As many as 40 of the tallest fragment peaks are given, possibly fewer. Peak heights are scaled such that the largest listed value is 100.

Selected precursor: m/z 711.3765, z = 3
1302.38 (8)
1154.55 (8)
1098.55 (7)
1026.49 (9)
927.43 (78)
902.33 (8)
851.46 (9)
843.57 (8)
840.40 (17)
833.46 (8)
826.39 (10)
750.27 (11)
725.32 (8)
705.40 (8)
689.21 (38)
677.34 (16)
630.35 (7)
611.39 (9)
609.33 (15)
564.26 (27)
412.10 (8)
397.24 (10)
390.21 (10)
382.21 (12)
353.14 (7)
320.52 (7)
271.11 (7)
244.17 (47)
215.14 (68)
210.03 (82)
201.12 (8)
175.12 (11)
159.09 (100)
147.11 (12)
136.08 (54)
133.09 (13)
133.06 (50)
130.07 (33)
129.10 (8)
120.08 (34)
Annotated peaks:
  136.08 immonium Y
  175.12 y1
  215.14 a2
  390.21 y3
  564.26 y4
  609.33 PNNVLA internal
  677.34 y5
  833.46 b8-H2O
  840.40 y6
  851.46 b8
  927.43 y7
  1026.49 y8
Top candidate: EIPNNVLALAAVSYLC(pam)SQR (40%)
Neutral mass: 2131.108 Da

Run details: Derived from Trypanosoma brucei. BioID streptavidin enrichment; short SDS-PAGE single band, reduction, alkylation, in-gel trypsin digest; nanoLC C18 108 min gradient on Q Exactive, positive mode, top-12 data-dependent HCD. The sample: material: cells; time: bloodstream form. Proteins were subjected to digestion with trypsin. Instrument: Q Exactive. These are deconvoluted peaks, so an ion of higher charge, the precursor included, can appear at its 1+ m/z.